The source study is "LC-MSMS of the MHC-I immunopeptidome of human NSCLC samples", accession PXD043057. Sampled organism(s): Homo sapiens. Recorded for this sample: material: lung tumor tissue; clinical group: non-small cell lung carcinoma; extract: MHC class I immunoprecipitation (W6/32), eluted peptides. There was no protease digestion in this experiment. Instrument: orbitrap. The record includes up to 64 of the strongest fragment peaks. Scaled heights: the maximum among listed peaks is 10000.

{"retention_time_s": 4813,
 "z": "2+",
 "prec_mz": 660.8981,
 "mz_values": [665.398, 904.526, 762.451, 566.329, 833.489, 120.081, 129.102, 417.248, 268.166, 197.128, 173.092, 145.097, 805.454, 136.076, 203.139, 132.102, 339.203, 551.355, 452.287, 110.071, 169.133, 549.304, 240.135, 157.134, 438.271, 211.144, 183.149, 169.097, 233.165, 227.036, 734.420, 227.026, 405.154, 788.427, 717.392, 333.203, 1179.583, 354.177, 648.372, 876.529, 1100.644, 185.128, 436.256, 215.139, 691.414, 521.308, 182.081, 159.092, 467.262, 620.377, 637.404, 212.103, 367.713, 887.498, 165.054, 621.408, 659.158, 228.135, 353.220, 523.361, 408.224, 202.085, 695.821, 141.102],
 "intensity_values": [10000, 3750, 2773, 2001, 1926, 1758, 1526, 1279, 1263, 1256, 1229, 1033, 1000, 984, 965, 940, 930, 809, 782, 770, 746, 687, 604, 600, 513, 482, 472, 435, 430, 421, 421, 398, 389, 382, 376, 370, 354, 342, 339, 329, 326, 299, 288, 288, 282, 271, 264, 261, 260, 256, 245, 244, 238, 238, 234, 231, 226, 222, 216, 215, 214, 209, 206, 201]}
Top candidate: VPLGALNPAALTAL
Estimated confidence: 98%
Calculated monoisotopic mass: 1319.7813 Da
Precursor error: +0.3 ppm
Intensity explained: 70%
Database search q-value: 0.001
Organism: Homo sapiens
Precursor neutral mass: 1319.782 Da
Fragment assignments:
y1	132.10
internal PA-CO	141.10
internal TA-CO	145.10
internal PA	169.10
a2	169.13
internal TA	173.09
internal PL-CO	183.15
y2-H2O	185.13
b2	197.13
y2	203.14
internal PL	211.14
internal NP	212.10
internal LT	215.14
internal LN	228.14
internal PAA	240.14
internal PLG	268.17
internal PLGA	339.20
internal PAAL	353.22
internal NPAA	354.18
b5	438.27
internal PLGAL	452.29
a6	523.36
b6	551.36
internal PLGALN	566.33
a7	637.40
b7-NH3	648.37
b7	665.40
b8	762.45
b9	833.49
a10	876.53
b10-NH3	887.50
b10	904.53
b12-H2O	1100.64